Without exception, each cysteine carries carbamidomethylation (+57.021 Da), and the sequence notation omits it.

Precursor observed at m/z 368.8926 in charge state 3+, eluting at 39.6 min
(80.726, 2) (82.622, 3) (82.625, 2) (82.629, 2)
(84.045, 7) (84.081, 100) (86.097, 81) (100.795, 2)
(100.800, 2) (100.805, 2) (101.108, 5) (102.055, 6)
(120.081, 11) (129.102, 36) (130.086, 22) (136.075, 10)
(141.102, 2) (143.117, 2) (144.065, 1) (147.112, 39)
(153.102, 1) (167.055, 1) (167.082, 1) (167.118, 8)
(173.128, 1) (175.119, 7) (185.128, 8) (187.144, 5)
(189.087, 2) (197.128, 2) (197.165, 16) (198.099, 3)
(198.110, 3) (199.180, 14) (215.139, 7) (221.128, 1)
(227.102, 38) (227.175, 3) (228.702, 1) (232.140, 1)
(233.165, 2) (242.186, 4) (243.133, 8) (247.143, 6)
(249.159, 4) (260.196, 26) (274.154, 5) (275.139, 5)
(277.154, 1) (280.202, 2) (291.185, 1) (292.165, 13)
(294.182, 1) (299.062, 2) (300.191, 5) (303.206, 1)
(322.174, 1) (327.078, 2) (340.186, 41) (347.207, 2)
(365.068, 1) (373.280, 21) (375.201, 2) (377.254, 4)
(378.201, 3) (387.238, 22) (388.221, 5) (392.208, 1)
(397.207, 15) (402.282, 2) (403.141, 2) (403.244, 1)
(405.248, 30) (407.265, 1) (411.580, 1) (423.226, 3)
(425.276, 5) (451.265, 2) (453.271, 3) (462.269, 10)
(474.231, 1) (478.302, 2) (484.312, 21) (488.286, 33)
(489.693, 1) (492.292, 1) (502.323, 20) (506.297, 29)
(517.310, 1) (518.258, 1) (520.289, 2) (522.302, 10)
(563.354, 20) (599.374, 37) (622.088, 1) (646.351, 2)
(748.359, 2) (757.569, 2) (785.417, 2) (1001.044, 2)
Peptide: KYLTPEIIK
Probability: 99%
Modifications: none | Formula: C53H89N11O14 | Measured neutral mass: 1103.656 Da
Fragment assignments: {"84.045": "imm E-H2O", "84.081": "imm K-NH3", "86.097": "imm L/I", "101.108": "a1+", "102.055": "imm E", "129.102": "y1-H2O+", "130.086": "y1-NH3+", "136.075": "imm Y", "147.112": "y1+", "187.144": "y3++", "197.128": "int. LT-H2O", "199.180": "int. II-CO", "215.139": "int. LT", "227.102": "int. PE", "227.175": "int. II", "242.186": "y2-H2O+", "243.133": "int. EI", "249.159": "int. YL-CO", "260.196": "y2+", "274.154": "b2-H2O+", "275.139": "b2-NH3+", "277.154": "int. YL", "291.185": "y5-H2O++", "292.165": "b2+", "300.191": "y5++", "322.174": "int. PEI-H2O", "340.186": "int. PEI", "373.280": "y3+", "377.254": "a3+", "378.201": "int. YLT", "387.238": "b3-H2O+", "388.221": "b3-NH3+", "405.248": "b3+", "453.271": "int. PEII", "478.302": "a4+", "484.312": "y4-H2O+", "488.286": "b4-H2O+", "502.323": "y4+", "506.297": "b4+", "599.374": "y5+"}

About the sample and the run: Sampled organism(s): Schistosoma mansoni. Sample details: material: esophageal fragment of adult worm; time: adult, 45 days after mouse infection. Protein digestion was performed with trypsin. Measured on Q Exactive HF.